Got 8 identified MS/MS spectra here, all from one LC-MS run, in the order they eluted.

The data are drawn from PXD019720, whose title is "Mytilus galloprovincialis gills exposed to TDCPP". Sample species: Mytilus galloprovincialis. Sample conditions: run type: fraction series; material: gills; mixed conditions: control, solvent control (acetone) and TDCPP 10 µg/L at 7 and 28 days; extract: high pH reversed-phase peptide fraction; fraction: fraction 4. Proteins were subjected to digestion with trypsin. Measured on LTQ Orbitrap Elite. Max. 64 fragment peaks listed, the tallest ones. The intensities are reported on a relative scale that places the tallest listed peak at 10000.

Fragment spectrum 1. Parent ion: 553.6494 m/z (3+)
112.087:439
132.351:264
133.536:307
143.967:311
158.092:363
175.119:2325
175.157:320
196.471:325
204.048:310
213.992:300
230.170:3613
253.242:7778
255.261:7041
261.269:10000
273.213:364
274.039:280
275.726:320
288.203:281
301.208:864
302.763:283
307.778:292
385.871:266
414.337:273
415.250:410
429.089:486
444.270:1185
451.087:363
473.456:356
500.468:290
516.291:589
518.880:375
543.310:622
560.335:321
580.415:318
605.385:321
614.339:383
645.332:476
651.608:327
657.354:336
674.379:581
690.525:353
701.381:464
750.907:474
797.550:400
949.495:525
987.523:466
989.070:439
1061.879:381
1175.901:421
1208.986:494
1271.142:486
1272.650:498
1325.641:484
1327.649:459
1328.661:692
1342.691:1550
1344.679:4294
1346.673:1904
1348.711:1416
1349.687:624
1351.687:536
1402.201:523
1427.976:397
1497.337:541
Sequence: [+229.1629]-ANQNK[+229.1629]ENNIR
Confidence in the match: 90%
Also possible: none close
What each peak is:
112.087:439 "imm. R-NH3"
132.351:264 "n/a"
133.536:307 "n/a"
143.967:311 "n/a"
158.092:363 "y_1-NH3"
175.119:2325 "y_1"
175.157:320 "n/a"
196.471:325 "n/a"
204.048:310 "n/a"
213.992:300 "n/a"
230.170:3613 "intact tag"
253.242:7778 "n/a"
255.261:7041 "n/a"
261.269:10000 "n/a"
273.213:364 "a_1"
274.039:280 "n/a"
275.726:320 "n/a"
288.203:281 "y_2"
301.208:864 "b_1"
302.763:283 "n/a"
307.778:292 "n/a"
385.871:266 "n/a"
414.337:273 "n/a"
415.250:410 "b_2"
429.089:486 "n/a"
444.270:1185 "n/a"
451.087:363 "n/a"
473.456:356 "n/a"
500.468:290 "n/a"
516.291:589 "y_4"
518.880:375 "n/a"
543.310:622 "b_3"
560.335:321 "n/a"
580.415:318 "n/a"
605.385:321 "n/a"
614.339:383 "y_8-NH3++"
645.332:476 "y_5"
651.608:327 "n/a"
657.354:336 "b_4"
674.379:581 "n/a"
690.525:353 "n/a"
701.381:464 "n/a"
750.907:474 "n/a"
797.550:400 "n/a"
949.495:525 "n/a"
987.523:466 "n/a"
989.070:439 "n/a"
1061.879:381 "n/a"
1175.901:421 "n/a"
1208.986:494 "n/a"
1271.142:486 "n/a"
1272.650:498 "n/a"
1325.641:484 "n/a"
1327.649:459 "n/a"
1328.661:692 "n/a"
1342.691:1550 "n/a"
1344.679:4294 "n/a"
1346.673:1904 "n/a"
1348.711:1416 "n/a"
1349.687:624 "n/a"
1351.687:536 "n/a"
1402.201:523 "n/a"
1427.976:397 "n/a"
1497.337:541 "n/a"

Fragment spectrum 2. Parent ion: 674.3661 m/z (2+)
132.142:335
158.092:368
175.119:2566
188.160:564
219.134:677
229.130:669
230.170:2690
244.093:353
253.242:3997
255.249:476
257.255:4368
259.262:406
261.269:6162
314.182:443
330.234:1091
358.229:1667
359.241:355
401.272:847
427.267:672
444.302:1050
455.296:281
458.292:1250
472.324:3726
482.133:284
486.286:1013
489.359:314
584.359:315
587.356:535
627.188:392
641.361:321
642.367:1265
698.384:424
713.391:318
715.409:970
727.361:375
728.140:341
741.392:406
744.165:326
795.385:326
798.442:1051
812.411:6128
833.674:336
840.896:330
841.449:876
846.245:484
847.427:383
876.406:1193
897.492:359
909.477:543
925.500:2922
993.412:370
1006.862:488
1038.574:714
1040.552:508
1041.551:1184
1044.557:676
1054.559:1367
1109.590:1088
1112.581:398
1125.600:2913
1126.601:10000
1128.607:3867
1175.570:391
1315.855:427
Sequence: [+229.1629]-QQM[+15.9949]QDIIAR
Confidence in the match: 99%
Also possible: none close
Protein: Far upstream element-binding protein (MGAL_10B027877, A0A8B6FWW3)
Protein positions: 174-182
What each peak is:
132.142:335 "n/a"
158.092:368 "y_1-NH3"
175.119:2566 "y_1"
188.160:564 "n/a"
219.134:677 "n/a"
229.130:669 "y_2-NH3"
230.170:2690 "intact tag"
244.093:353 "n/a"
253.242:3997 "n/a"
255.249:476 "n/a"
257.255:4368 "n/a"
259.262:406 "n/a"
261.269:6162 "n/a"
314.182:443 "n/a"
330.234:1091 "a_1"
358.229:1667 "b_1"
359.241:355 "y_3"
401.272:847 "n/a"
427.267:672 "n/a"
444.302:1050 "n/a"
455.296:281 "y_4-NH3"
458.292:1250 "a_2"
472.324:3726 "y_4"
482.133:284 "n/a"
486.286:1013 "b_2"
489.359:314 "n/a"
584.359:315 "n/a"
587.356:535 "y_5"
627.188:392 "n/a"
641.361:321 "n/a"
642.367:1265 "precursor-CH4SO++"
698.384:424 "y_6-NH3"
713.391:318 "n/a"
715.409:970 "y_6"
727.361:375 "n/a"
728.140:341 "n/a"
741.392:406 "n/a"
744.165:326 "n/a"
795.385:326 "n/a"
798.442:1051 "y_7-CH4SO"
812.411:6128 "b_5-CH4SO"
833.674:336 "n/a"
840.896:330 "n/a"
841.449:876 "n/a"
846.245:484 "n/a"
847.427:383 "n/a"
876.406:1193 "b_5"
897.492:359 "n/a"
909.477:543 "n/a"
925.500:2922 "n/a"
993.412:370 "n/a"
1006.862:488 "n/a"
1038.574:714 "b_7-CH4SO"
1040.552:508 "n/a"
1041.551:1184 "n/a"
1044.557:676 "n/a"
1054.559:1367 "n/a"
1109.590:1088 "n/a"
1112.581:398 "n/a"
1125.600:2913 "n/a"
1126.601:10000 "n/a"
1128.607:3867 "n/a"
1175.570:391 "n/a"
1315.855:427 "n/a"

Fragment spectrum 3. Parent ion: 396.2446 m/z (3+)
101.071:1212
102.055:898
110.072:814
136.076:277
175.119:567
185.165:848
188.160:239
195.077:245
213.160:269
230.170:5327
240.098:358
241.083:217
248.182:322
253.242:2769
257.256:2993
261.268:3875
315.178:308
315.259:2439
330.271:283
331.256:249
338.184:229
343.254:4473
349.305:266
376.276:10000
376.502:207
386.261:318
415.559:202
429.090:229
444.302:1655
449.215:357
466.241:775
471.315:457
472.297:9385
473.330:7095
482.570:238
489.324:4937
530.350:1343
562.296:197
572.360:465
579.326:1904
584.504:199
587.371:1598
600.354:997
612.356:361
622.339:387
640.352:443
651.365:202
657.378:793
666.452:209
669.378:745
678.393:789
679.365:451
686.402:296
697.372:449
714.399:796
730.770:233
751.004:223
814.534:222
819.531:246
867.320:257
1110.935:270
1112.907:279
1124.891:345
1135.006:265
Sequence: [+229.1629]-IEQGGPK[+229.1629]
Confidence in the match: 99%
Also possible: none close
What each peak is:
101.071:1212 "imm. Q"
102.055:898 "imm. E"
110.072:814 "n/a"
136.076:277 "n/a"
175.119:567 "n/a"
185.165:848 "n/a"
188.160:239 "n/a"
195.077:245 "n/a"
213.160:269 "n/a"
230.170:5327 "intact tag"
240.098:358 "n/a"
241.083:217 "n/a"
248.182:322 "n/a"
253.242:2769 "n/a"
257.256:2993 "n/a"
261.268:3875 "n/a"
315.178:308 "n/a"
315.259:2439 "a_1"
330.271:283 "n/a"
331.256:249 "n/a"
338.184:229 "n/a"
343.254:4473 "b_1"
349.305:266 "n/a"
376.276:10000 "y_1"
376.502:207 "n/a"
386.261:318 "n/a"
415.559:202 "n/a"
429.090:229 "n/a"
444.302:1655 "a_2"
449.215:357 "n/a"
466.241:775 "n/a"
471.315:457 "n/a"
472.297:9385 "b_2"
473.330:7095 "y_2"
482.570:238 "n/a"
489.324:4937 "n/a"
530.350:1343 "y_3"
562.296:197 "n/a"
572.360:465 "a_3"
579.326:1904 "n/a"
584.504:199 "n/a"
587.371:1598 "y_4"
600.354:997 "b_3"
612.356:361 "n/a"
622.339:387 "n/a"
640.352:443 "b_4-NH3"
651.365:202 "n/a"
657.378:793 "b_4"
666.452:209 "n/a"
669.378:745 "n/a"
678.393:789 "n/a"
679.365:451 "n/a"
686.402:296 "a_5"
697.372:449 "b_5-NH3"
714.399:796 "b_5"
730.770:233 "n/a"
751.004:223 "n/a"
814.534:222 "n/a"
819.531:246 "n/a"
867.320:257 "n/a"
1110.935:270 "n/a"
1112.907:279 "n/a"
1124.891:345 "n/a"
1135.006:265 "n/a"

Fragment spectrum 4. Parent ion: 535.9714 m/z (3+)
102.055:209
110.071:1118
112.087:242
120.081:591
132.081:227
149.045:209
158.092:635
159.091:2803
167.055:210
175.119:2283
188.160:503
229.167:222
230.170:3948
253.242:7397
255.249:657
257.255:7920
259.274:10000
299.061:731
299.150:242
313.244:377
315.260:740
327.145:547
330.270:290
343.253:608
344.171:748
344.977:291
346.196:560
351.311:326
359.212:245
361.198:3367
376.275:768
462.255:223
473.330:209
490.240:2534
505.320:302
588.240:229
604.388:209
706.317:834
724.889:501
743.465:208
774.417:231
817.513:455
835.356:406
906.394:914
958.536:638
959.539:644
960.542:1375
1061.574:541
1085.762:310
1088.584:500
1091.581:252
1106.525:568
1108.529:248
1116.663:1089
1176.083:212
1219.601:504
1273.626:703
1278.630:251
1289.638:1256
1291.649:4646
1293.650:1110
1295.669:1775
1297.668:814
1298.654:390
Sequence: [+229.1629]-LK[+229.1629]AETDEWR
Confidence in the match: 99%
Also possible: none close
Protein: Lamin B (MGAL_10B030651, A0A8B6EC67)
Protein positions: 128-136
What each peak is:
102.055:209 "imm. E"
110.071:1118 "n/a"
112.087:242 "imm. R-NH3"
120.081:591 "n/a"
132.081:227 "n/a"
149.045:209 "n/a"
158.092:635 "y_1-NH3"
159.091:2803 "imm. W"
167.055:210 "n/a"
175.119:2283 "y_1"
188.160:503 "n/a"
229.167:222 "n/a"
230.170:3948 "intact tag"
253.242:7397 "n/a"
255.249:657 "n/a"
257.255:7920 "n/a"
259.274:10000 "n/a"
299.061:731 "n/a"
299.150:242 "n/a"
313.244:377 "n/a"
315.260:740 "a_1"
327.145:547 "n/a"
330.270:290 "n/a"
343.253:608 "b_1"
344.171:748 "y_2-NH3"
344.977:291 "n/a"
346.196:560 "n/a"
351.311:326 "n/a"
359.212:245 "n/a"
361.198:3367 "y_2"
376.275:768 "n/a"
462.255:223 "n/a"
473.330:209 "n/a"
490.240:2534 "y_3"
505.320:302 "n/a"
588.240:229 "y_4-NH3"
604.388:209 "n/a"
706.317:834 "y_5"
724.889:501 "n/a"
743.465:208 "n/a"
774.417:231 "n/a"
817.513:455 "n/a"
835.356:406 "y_6"
906.394:914 "y_7"
958.536:638 "n/a"
959.539:644 "n/a"
960.542:1375 "n/a"
1061.574:541 "n/a"
1085.762:310 "n/a"
1088.584:500 "n/a"
1091.581:252 "n/a"
1106.525:568 "n/a"
1108.529:248 "n/a"
1116.663:1089 "b_6"
1176.083:212 "n/a"
1219.601:504 "n/a"
1273.626:703 "n/a"
1278.630:251 "n/a"
1289.638:1256 "n/a"
1291.649:4646 "n/a"
1293.650:1110 "n/a"
1295.669:1775 "n/a"
1297.668:814 "n/a"
1298.654:390 "n/a"

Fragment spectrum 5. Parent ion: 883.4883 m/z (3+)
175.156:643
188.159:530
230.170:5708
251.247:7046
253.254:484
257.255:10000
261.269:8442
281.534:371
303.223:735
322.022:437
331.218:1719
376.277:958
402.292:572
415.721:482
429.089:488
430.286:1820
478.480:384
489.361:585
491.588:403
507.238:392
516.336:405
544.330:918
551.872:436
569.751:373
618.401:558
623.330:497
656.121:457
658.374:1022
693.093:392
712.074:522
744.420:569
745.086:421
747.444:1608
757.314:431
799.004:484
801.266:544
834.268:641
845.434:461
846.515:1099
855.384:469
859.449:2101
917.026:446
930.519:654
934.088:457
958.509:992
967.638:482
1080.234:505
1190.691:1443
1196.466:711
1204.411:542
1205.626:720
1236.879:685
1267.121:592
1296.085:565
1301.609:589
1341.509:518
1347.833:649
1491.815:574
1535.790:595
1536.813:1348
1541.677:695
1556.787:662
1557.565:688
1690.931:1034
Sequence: [+229.1629]-TVNNNSVGGGGDSGK[+229.1629]VEELK[+229.1629]
Confidence in the match: 99%
Also possible: none close
Protein: Microtubule-associated protein RP/EB family member 1 (MGAL_10B003077, A0A8B6D1I6)
Protein positions: 178-197
What each peak is:
175.156:643 "n/a"
188.159:530 "n/a"
230.170:5708 "intact tag"
251.247:7046 "n/a"
253.254:484 "n/a"
257.255:10000 "n/a"
261.269:8442 "n/a"
281.534:371 "n/a"
303.223:735 "a_1"
322.022:437 "n/a"
331.218:1719 "b_1"
376.277:958 "y_1"
402.292:572 "a_2"
415.721:482 "n/a"
429.089:488 "n/a"
430.286:1820 "b_2"
478.480:384 "n/a"
489.361:585 "y_2"
491.588:403 "n/a"
507.238:392 "n/a"
516.336:405 "a_3"
544.330:918 "b_3"
551.872:436 "n/a"
569.751:373 "n/a"
618.401:558 "y_3"
623.330:497 "n/a"
656.121:457 "n/a"
658.374:1022 "b_4"
693.093:392 "n/a"
712.074:522 "n/a"
744.420:569 "n/a"
745.086:421 "n/a"
747.444:1608 "y_4"
757.314:431 "n/a"
799.004:484 "n/a"
801.266:544 "n/a"
834.268:641 "n/a"
845.434:461 "n/a"
846.515:1099 "y_5"
855.384:469 "n/a"
859.449:2101 "b_6"
917.026:446 "n/a"
930.519:654 "y_15-NH3++"
934.088:457 "n/a"
958.509:992 "b_7"
967.638:482 "n/a"
1080.234:505 "n/a"
1190.691:1443 "n/a"
1196.466:711 "n/a"
1204.411:542 "n/a"
1205.626:720 "n/a"
1236.879:685 "n/a"
1267.121:592 "n/a"
1296.085:565 "n/a"
1301.609:589 "n/a"
1341.509:518 "n/a"
1347.833:649 "y_8"
1491.815:574 "n/a"
1535.790:595 "n/a"
1536.813:1348 "n/a"
1541.677:695 "n/a"
1556.787:662 "n/a"
1557.565:688 "n/a"
1690.931:1034 "y_13"

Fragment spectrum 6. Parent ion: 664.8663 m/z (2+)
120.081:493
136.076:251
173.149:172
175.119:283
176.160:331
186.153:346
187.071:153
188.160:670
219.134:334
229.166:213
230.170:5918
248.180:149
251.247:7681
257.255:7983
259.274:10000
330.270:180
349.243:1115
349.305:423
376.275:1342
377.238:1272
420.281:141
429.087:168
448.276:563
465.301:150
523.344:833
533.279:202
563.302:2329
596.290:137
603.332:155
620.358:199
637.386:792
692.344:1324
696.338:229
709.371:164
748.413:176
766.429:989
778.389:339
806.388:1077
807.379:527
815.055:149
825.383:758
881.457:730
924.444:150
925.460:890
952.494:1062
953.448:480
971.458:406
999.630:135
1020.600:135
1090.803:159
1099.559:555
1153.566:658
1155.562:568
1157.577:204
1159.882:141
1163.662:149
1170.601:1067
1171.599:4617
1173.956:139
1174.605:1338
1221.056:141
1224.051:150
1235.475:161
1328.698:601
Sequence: [+229.1629]-FADENFK[+229.1629]
Confidence in the match: 99%
Also possible: none close
Protein: Peptidyl-prolyl cis-trans isomerase (MGAL_10B022338, A0A8B6C6Z2)
Protein positions: 111-117
What each peak is:
120.081:493 "imm. F"
136.076:251 "n/a"
173.149:172 "n/a"
175.119:283 "n/a"
176.160:331 "n/a"
186.153:346 "n/a"
187.071:153 "n/a"
188.160:670 "n/a"
219.134:334 "n/a"
229.166:213 "n/a"
230.170:5918 "intact tag"
248.180:149 "n/a"
251.247:7681 "n/a"
257.255:7983 "n/a"
259.274:10000 "n/a"
330.270:180 "n/a"
349.243:1115 "a_1"
349.305:423 "n/a"
376.275:1342 "y_1"
377.238:1272 "b_1"
420.281:141 "a_2"
429.087:168 "n/a"
448.276:563 "b_2"
465.301:150 "n/a"
523.344:833 "y_2"
533.279:202 "n/a"
563.302:2329 "b_3"
596.290:137 "n/a"
603.332:155 "n/a"
620.358:199 "y_3-NH3"
637.386:792 "y_3"
692.344:1324 "b_4"
696.338:229 "n/a"
709.371:164 "n/a"
748.413:176 "y_4-H2O"
766.429:989 "y_4"
778.389:339 "a_5"
806.388:1077 "b_5"
807.379:527 "n/a"
815.055:149 "n/a"
825.383:758 "n/a"
881.457:730 "y_5"
924.444:150 "n/a"
925.460:890 "a_6"
952.494:1062 "y_6"
953.448:480 "b_6"
971.458:406 "n/a"
999.630:135 "n/a"
1020.600:135 "n/a"
1090.803:159 "n/a"
1099.559:555 "n/a"
1153.566:658 "n/a"
1155.562:568 "n/a"
1157.577:204 "n/a"
1159.882:141 "n/a"
1163.662:149 "n/a"
1170.601:1067 "n/a"
1171.599:4617 "n/a"
1173.956:139 "n/a"
1174.605:1338 "n/a"
1221.056:141 "n/a"
1224.051:150 "n/a"
1235.475:161 "n/a"
1328.698:601 "n/a"

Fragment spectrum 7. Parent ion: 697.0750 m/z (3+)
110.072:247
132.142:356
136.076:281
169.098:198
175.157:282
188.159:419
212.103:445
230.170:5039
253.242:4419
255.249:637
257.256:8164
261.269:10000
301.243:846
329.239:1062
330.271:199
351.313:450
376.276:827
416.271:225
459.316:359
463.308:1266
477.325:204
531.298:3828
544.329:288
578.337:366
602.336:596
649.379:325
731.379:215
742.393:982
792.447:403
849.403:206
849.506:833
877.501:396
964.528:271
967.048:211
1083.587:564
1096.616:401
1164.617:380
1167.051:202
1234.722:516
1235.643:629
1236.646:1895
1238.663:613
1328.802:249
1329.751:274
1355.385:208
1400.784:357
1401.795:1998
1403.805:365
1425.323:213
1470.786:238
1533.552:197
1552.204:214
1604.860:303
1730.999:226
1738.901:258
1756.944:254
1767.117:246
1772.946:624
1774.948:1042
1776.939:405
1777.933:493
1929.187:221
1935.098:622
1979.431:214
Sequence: [+229.1629]-VSDPNILDK[+229.1629]ADSK[+229.1629]
Confidence in the match: 99%
Also possible: none close
Protein: Tumor necrosis factor ligand superfamily member 10 (MGAL_10B073140, A0A8B6DWZ2)
Protein positions: 282-294
What each peak is:
110.072:247 "n/a"
132.142:356 "n/a"
136.076:281 "n/a"
169.098:198 "n/a"
175.157:282 "n/a"
188.159:419 "n/a"
212.103:445 "n/a"
230.170:5039 "intact tag"
253.242:4419 "n/a"
255.249:637 "n/a"
257.256:8164 "n/a"
261.269:10000 "n/a"
301.243:846 "a_1"
329.239:1062 "b_1"
330.271:199 "n/a"
351.313:450 "n/a"
376.276:827 "y_1"
416.271:225 "b_2"
459.316:359 "n/a"
463.308:1266 "y_2"
477.325:204 "n/a"
531.298:3828 "b_3"
544.329:288 "n/a"
578.337:366 "y_3"
602.336:596 "n/a"
649.379:325 "n/a"
731.379:215 "n/a"
742.393:982 "b_5"
792.447:403 "n/a"
849.403:206 "n/a"
849.506:833 "n/a"
877.501:396 "n/a"
964.528:271 "n/a"
967.048:211 "n/a"
1083.587:564 "b_8"
1096.616:401 "n/a"
1164.617:380 "n/a"
1167.051:202 "n/a"
1234.722:516 "n/a"
1235.643:629 "n/a"
1236.646:1895 "n/a"
1238.663:613 "n/a"
1328.802:249 "n/a"
1329.751:274 "n/a"
1355.385:208 "n/a"
1400.784:357 "n/a"
1401.795:1998 "n/a"
1403.805:365 "n/a"
1425.323:213 "n/a"
1470.786:238 "n/a"
1533.552:197 "n/a"
1552.204:214 "n/a"
1604.860:303 "n/a"
1730.999:226 "n/a"
1738.901:258 "n/a"
1756.944:254 "n/a"
1767.117:246 "n/a"
1772.946:624 "n/a"
1774.948:1042 "n/a"
1776.939:405 "n/a"
1777.933:493 "n/a"
1929.187:221 "n/a"
1935.098:622 "n/a"
1979.431:214 "n/a"

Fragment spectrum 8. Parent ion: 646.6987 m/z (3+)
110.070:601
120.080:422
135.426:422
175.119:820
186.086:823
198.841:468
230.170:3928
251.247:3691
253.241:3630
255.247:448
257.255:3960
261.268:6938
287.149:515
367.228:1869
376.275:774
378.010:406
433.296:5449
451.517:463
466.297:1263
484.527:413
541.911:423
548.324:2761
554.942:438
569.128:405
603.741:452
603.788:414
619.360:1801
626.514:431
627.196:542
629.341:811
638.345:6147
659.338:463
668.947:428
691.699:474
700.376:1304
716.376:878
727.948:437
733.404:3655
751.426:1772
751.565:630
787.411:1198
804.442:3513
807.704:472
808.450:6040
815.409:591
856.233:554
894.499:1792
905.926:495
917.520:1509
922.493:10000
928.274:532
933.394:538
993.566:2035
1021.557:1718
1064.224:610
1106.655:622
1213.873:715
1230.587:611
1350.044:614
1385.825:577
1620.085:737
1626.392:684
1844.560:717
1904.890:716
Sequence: [+229.1629]-HVGDLGNVLANADGK[+229.1629]
Confidence in the match: 99%
Also possible: none close
Protein: superoxide dismutase (MGAL_10B067307, A0A8B6HN15)
Protein positions: 105-119
What each peak is:
110.070:601 "imm. H"
120.080:422 "n/a"
135.426:422 "n/a"
175.119:820 "n/a"
186.086:823 "int(AN)"
198.841:468 "n/a"
230.170:3928 "intact tag"
251.247:3691 "n/a"
253.241:3630 "n/a"
255.247:448 "n/a"
257.255:3960 "n/a"
261.268:6938 "n/a"
287.149:515 "n/a"
367.228:1869 "b_1"
376.275:774 "y_1"
378.010:406 "n/a"
433.296:5449 "y_2"
451.517:463 "n/a"
466.297:1263 "b_2"
484.527:413 "n/a"
541.911:423 "n/a"
548.324:2761 "y_3"
554.942:438 "n/a"
569.128:405 "n/a"
603.741:452 "n/a"
603.788:414 "n/a"
619.360:1801 "y_4"
626.514:431 "n/a"
627.196:542 "n/a"
629.341:811 "n/a"
638.345:6147 "b_4"
659.338:463 "n/a"
668.947:428 "n/a"
691.699:474 "n/a"
700.376:1304 "n/a"
716.376:878 "y_5-NH3"
727.948:437 "n/a"
733.404:3655 "y_5"
751.426:1772 "b_5"
751.565:630 "n/a"
787.411:1198 "y_6-NH3"
804.442:3513 "y_6"
807.704:472 "n/a"
808.450:6040 "b_6"
815.409:591 "n/a"
856.233:554 "n/a"
894.499:1792 "a_7"
905.926:495 "n/a"
917.520:1509 "y_7"
922.493:10000 "b_7"
928.274:532 "n/a"
933.394:538 "n/a"
993.566:2035 "a_8"
1021.557:1718 "b_8"
1064.224:610 "n/a"
1106.655:622 "n/a"
1213.873:715 "n/a"
1230.587:611 "n/a"
1350.044:614 "n/a"
1385.825:577 "n/a"
1620.085:737 "n/a"
1626.392:684 "n/a"
1844.560:717 "n/a"
1904.890:716 "n/a"